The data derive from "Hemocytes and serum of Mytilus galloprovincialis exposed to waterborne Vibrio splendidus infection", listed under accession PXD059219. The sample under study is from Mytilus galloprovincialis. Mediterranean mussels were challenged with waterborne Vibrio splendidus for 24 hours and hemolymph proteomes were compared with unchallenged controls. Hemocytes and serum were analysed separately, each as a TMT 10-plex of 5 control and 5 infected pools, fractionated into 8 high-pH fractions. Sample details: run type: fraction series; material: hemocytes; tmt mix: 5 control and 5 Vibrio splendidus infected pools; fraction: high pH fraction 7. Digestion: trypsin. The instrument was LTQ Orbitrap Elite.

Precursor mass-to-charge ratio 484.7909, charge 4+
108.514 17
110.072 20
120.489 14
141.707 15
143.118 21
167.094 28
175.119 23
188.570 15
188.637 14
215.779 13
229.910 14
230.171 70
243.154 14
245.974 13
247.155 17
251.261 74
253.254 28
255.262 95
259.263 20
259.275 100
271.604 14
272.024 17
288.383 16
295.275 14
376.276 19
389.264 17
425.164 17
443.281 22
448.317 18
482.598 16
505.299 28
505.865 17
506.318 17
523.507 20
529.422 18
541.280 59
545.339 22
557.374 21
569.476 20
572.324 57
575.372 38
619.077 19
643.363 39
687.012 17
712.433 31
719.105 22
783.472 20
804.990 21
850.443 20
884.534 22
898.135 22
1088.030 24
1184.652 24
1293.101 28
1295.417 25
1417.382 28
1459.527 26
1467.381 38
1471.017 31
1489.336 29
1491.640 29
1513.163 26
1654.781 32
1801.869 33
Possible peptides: {"[TMT6plex]-VNEAVAVLQAHQAK[TMT6plex]": "probable, 90%"}
Elemental formula: C80[13C]8H148N22[15N]2O24 | Share of listed intensity explained: 18% | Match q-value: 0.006 | Species: Mytilus galloprovincialis | Measured neutral mass: 1935.134 Da
Assigned peaks: [(110.072, "immonium H"), (230.171, "intact tag"), (376.276, "y1"), (443.281, "b2"), (572.324, "b3"), (575.372, "y3"), (643.363, "b4"), (712.433, "y4"), (783.472, "y5")]